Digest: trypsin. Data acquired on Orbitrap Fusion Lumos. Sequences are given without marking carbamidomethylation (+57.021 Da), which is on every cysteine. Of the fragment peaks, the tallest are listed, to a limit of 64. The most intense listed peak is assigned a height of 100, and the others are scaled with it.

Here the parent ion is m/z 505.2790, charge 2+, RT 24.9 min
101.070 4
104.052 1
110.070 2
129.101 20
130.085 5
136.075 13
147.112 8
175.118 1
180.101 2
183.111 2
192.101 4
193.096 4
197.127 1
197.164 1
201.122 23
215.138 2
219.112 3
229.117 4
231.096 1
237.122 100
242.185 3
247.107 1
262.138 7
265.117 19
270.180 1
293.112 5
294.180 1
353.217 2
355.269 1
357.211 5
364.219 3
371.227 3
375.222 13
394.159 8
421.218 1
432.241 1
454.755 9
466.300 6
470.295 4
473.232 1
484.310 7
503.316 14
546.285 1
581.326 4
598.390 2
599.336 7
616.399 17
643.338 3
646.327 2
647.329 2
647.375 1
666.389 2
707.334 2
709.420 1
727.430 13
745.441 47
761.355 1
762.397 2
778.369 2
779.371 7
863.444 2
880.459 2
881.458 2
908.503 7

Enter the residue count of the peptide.
The peptide has 8 residues.

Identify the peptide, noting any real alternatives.
TYEIKLDK
Match confidence: 99%
Other candidates: none

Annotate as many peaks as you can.
147.112 y1; 262.138 y2; 375.222 y3; 503.316 y4; 616.399 y5; 745.441 y6; 908.503 y7; 454.755 y7^2; 265.117 b2; 394.159 b3; 863.444 b7; 129.101 y1-18; 130.085 y1-17; 357.211 y3-18; 598.390 y5-18; 727.430 y6-18; 364.219 y6-18^2; 247.107 b2-18; 237.122 a2; 201.122 internal LD-28; 229.117 internal LD; 242.185 internal IK; 293.112 internal YE; 353.217 internal EIK-18; 355.269 internal IKL; 371.227 internal EIK; 470.295 internal IKLD; 484.310 internal EIKL; 136.075 imm. Y

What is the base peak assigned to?
What appears at m/z 237.122 is a2, namely the first 2 residues (TY), charge 1+, minus CO.

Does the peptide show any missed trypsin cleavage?
missed=1; after K5.

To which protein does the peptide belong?
Hypothetical lipoprotein (Fjoh_3705, A5FDK5), residues 46 to 53.